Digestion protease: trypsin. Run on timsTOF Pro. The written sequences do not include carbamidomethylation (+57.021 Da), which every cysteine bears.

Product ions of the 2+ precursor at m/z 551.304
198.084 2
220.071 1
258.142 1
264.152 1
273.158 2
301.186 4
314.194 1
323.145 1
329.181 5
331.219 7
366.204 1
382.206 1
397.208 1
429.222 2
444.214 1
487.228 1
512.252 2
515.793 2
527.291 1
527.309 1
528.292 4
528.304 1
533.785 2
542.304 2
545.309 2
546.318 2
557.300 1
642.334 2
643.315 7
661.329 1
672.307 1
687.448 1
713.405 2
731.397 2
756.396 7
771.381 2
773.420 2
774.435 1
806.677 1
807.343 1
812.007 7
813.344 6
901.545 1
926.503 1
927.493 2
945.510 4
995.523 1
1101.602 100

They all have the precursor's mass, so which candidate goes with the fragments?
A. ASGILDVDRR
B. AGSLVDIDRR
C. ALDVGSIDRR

Option A: ASGILDVDRR.

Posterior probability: 99%
Fragment matches:
precursor	1101.602
y2	331.219
y6-17	756.396
y5-17	643.315
b4	329.181
a4	301.186
y4-17	528.292
y3-17	429.222
y5-18	642.334
precursor-18(2+)	542.304
y4	545.309
y9(2+)	515.793
b8	771.381
b9	927.493
b3-18	198.084
y6	773.420
y2-17	314.194
y4-18	527.309
b6	557.300
internal-SGI	258.142
y8-17	926.503